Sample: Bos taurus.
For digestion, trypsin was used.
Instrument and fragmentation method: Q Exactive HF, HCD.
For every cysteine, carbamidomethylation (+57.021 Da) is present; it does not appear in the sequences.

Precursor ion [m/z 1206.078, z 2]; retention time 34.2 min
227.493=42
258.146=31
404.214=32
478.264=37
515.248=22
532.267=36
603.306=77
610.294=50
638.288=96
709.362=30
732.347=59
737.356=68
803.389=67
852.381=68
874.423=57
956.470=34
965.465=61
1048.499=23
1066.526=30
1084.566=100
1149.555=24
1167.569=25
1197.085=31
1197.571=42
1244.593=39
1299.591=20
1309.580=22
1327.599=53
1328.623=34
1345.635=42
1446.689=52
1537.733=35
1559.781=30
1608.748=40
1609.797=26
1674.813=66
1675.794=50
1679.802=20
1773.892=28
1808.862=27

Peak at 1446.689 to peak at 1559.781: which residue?
The difference is 113.092, which corresponds to leucine or isoleucine (L/I), residue mass 113.084.

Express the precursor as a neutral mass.
2410.141 Da; that is (m/z − 1.00728) times 2.

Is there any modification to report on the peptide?
No, there is none to report.

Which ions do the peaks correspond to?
{"y(3) +QEK": 404.21, "y(4) +Q": 532.27, "y(5) +A": 603.31, "y(6) +E": 732.35, "y(7) +A": 803.39, "y(8) +A": 874.42, "y(10) +PL": 1084.57, "y(11) +C": 1244.59, "y(12) +T": 1345.64, "y(13) +T": 1446.69, "y(14) +L": 1559.78, "y(15) +D": 1674.81, "y(16) +V": 1773.89, "b(3) +SAV": 258.15, "b(7)": 638.29, "b(8) +V": 737.36, "b(9) +D": 852.38, "b(10) +L": 965.47, "b(11) +T": 1066.53, "b(12) +T": 1167.57, "b(13) +C": 1327.60, "b(15) +PL": 1537.73, "b(16) +A": 1608.75, "b(17) +A": 1679.80, "b(18) +E": 1808.86, "y(4)-NH3": 515.25, "y(12)-NH3": 1328.62, "b(11)-H2O": 1048.50, "b(12)-H2O": 1149.56, "b(13)-H2O": 1309.58, "a(7)": 610.29, "a(8)": 709.36, "a(13)": 1299.59, "prec-H2O^2": 1197.09, "prec-NH3^2": 1197.57}

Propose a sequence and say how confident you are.
SAVAGDHVDLTTCPLAAEAQQEK (99%)

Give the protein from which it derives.
Cystatin E/M (CST6, Q5DPW9), residues 101 to 123.